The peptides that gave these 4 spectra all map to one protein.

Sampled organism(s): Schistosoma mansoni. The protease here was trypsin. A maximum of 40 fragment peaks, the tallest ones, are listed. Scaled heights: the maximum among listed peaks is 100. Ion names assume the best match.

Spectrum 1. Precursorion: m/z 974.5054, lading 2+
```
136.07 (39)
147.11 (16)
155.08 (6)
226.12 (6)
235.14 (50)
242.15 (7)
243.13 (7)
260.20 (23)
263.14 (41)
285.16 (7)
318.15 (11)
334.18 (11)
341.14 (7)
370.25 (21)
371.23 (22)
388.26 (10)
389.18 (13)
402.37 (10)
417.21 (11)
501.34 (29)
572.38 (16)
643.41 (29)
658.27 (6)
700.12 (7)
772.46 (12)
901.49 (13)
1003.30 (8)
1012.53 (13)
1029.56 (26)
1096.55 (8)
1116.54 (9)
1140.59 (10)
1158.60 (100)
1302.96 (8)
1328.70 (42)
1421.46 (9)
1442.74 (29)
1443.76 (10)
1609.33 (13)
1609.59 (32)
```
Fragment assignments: 136.07 [imm(Y)]; 147.11 [y1]; 235.14 [a2]; 242.15 [internal-IQ]; 243.13 [internal-IE]; 260.20 [y2]; 263.14 [b2]; 285.16 [internal-NGI]; 334.18 [b3]; 370.25 [y3-18]; 371.23 [y3-17]; 388.26 [y3]; 417.21 [b4-18]; 501.34 [y4]; 572.38 [y5]; 643.41 [y6]; 772.46 [y7]; 901.49 [y8]; 1012.53 [y9-17]; 1029.56 [y9]; 1140.59 [y10-18]; 1158.60 [y10]; 1328.70 [y12]; 1442.74 [y13]
Best candidate: VYATANGIEQEEAAIQLK, probability 0.99

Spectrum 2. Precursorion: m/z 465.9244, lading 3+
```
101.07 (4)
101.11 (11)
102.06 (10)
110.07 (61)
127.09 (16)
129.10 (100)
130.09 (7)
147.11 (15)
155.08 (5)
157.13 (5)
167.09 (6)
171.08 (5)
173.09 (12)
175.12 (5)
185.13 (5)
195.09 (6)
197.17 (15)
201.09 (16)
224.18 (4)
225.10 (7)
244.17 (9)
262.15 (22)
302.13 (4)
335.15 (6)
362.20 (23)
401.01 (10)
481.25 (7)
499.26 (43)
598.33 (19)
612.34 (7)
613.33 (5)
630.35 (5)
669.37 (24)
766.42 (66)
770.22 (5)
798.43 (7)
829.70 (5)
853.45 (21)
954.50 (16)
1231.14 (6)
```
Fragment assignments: 101.11 [a1]; 102.06 [imm(E)]; 110.07 [imm(H)]; 129.10 [y1-18]; 130.09 [y1-17]; 147.11 [y1]; 157.13 [internal-IA-28]; 167.09 [internal-HG-28]; 173.09 [y4-17(2+)]; 185.13 [internal-IA]; 195.09 [internal-HG]; 201.09 [internal-AE]; 224.18 [b2-18]; 302.13 [internal-AET]; 362.20 [y4]; 481.25 [y5-18]; 499.26 [y5]; 598.33 [y6]; 612.34 [b6-18]; 630.35 [b6]; 669.37 [y7]; 766.42 [y8]; 798.43 [b8]; 853.45 [y9]; 954.50 [y10]
Best candidate: KIAETSPAVHGGTK, probability 0.99

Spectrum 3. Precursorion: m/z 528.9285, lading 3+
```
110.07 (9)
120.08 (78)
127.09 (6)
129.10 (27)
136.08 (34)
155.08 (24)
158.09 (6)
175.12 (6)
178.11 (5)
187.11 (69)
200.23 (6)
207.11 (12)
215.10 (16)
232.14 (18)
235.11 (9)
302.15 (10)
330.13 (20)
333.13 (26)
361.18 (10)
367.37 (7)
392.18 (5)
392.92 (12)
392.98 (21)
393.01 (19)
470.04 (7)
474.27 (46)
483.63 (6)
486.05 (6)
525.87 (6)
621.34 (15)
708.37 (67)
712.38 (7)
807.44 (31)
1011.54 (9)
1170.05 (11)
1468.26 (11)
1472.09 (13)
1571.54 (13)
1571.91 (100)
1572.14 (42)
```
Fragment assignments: 120.08 [imm(F)]; 127.09 [internal-PG-28]; 155.08 [internal-PG]; 158.09 [y1-17]; 175.12 [y1]; 187.11 [a2]; 207.11 [internal-SF-28]; 215.10 [b2]; 232.14 [y2]; 235.11 [internal-SF]; 302.15 [internal-FPG]; 330.13 [b3]; 361.18 [y3]; 474.27 [y4]; 621.34 [y5]; 708.37 [y6]; 807.44 [y7]; 1011.54 [y9]
Best candidate: DVDFPGFVSFLEGR, probability 0.99

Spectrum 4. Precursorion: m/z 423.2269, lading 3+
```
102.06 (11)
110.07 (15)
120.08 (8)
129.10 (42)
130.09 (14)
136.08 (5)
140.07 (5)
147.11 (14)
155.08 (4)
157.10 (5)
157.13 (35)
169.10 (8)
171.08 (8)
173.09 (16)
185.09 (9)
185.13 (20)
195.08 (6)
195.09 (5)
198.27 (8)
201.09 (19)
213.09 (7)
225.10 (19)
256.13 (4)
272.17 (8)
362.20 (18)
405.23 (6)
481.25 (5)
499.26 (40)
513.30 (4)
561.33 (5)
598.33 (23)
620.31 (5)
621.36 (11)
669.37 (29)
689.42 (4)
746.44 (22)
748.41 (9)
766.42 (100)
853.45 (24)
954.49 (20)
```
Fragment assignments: 102.06 [imm(E)]; 110.07 [imm(H)]; 129.10 [y1-18]; 130.09 [y1-17]; 147.11 [y1]; 157.10 [internal-SP-28]; 157.13 [a2]; 169.10 [internal-PA]; 173.09 [y4-17(2+)]; 185.09 [internal-SP]; 185.13 [b2]; 195.09 [internal-HG]; 201.09 [internal-AE]; 256.13 [internal-SPA]; 362.20 [y4]; 405.23 [internal-PAVH]; 481.25 [y5-18]; 499.26 [y5]; 598.33 [y6]; 669.37 [y7]; 748.41 [y8-18]; 766.42 [y8]; 853.45 [y9]; 954.49 [y10]
Best candidate: IAETSPAVHGGTK, probability 0.99

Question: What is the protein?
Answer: Tubulin polymerization-promoting protein (A0A3Q0KVG0).

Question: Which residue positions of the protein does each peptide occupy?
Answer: DVDFPGFVSFLEGR (62-75), VYATANGIEQEEAAIQLK (79-96), KIAETSPAVHGGTK (98-111), IAETSPAVHGGTK (99-111).

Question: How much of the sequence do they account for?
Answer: 28%, that is 46 of 165 residues.